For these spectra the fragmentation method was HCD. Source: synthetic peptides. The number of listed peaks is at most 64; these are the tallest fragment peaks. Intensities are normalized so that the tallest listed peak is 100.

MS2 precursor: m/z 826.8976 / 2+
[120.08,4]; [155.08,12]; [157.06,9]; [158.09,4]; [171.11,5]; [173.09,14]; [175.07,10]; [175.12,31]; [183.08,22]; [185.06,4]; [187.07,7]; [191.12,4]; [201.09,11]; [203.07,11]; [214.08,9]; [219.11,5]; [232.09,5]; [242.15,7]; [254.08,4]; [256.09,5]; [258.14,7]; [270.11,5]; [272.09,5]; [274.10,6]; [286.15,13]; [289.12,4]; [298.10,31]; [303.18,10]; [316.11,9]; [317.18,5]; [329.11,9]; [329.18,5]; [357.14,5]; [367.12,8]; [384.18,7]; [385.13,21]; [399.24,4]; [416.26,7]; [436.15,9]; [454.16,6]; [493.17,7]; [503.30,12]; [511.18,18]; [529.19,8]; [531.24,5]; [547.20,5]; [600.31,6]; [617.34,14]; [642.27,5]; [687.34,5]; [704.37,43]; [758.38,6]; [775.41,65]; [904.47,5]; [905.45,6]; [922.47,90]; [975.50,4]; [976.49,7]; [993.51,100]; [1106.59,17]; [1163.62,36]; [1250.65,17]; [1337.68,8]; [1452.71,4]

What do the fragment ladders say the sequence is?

Neutral precursor mass: 1651.781 Da, from m/z 826.8976 at charge 2+.

Reading from the C-terminal end, the y series starts at water plus a proton (19.018):
y1 175.12: +156.10 = R
y2 303.18: +128.06 = Q
y3 416.26: +113.08 = L/I
y5 617.34: +201.08 = a gap that may be N + S (this step gives no order)
y6 704.37: +87.03 = S
y7 775.41: +71.04 = A
y8 922.47: +147.06 = F
y9 993.51: +71.04 = A
y10 1106.59: +113.08 = L/I
y11 1163.62: +57.03 = G
y12 1250.65: +87.03 = S
y13 1337.68: +87.03 = S
y14 1452.71: +115.03 = D
Taking the last y ion from MH+ leaves 200.08 = a gap that may be A + E (this step gives no order)

b series, N-terminal end first, starting from the mass of a proton (1.007):
b2 201.09: +200.08 = a gap that may be A + E (this step gives no order)
b3 316.11: +115.02 = D
b(n) 547.20: +231.09 = an unresolved gap

Combined: (200.08 Da)DSSGLAFAS(201.08 Da)LQR. These steps give only the mass of each gap. I and L are not distinguished.

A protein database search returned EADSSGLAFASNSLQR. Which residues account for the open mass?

200.08 = EA (calculated 200.080)
201.08 = NS (calculated 201.075)
Peptide mass: 1651.780 Da (calculated).

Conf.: 99%
Peaks accounted for: y1 (175.12), y2 (303.18), y3 (416.26), y5 (617.34), y6 (704.37), y7 (775.41), y8 (922.47), y9 (993.51), y10 (1106.59), y11 (1163.62), y12 (1250.65), y13 (1337.68), y14 (1452.71), b2 (201.09), b3 (316.11), b6 (547.20), y1-NH3 (158.09), y2-NH3 (286.15), y3-NH3 (399.24), y5-NH3 (600.31), y6-NH3 (687.34), y7-NH3 (758.38), y8-H2O (904.47), y8-NH3 (905.45), y9-H2O (975.50), y9-NH3 (976.49), b2-H2O (183.08), b3-H2O (298.10), b4-H2O (385.13), b6-H2O (529.19), b7-H2O (642.27), a2 (173.09), internal SS-H2O (157.06), internal GL (171.11), internal SS (175.07), internal DS-H2O (185.06), internal AD (187.07), internal AF-CO (191.12), internal DS (203.07), internal SSG-H2O (214.08), internal AF (219.11), internal SSG (232.09), internal LQ (242.15), internal ADS-H2O (256.09), internal SGL (258.14), internal ADS (274.10), internal SNS (289.12), internal SLQ (329.18), imm(F) (120.08)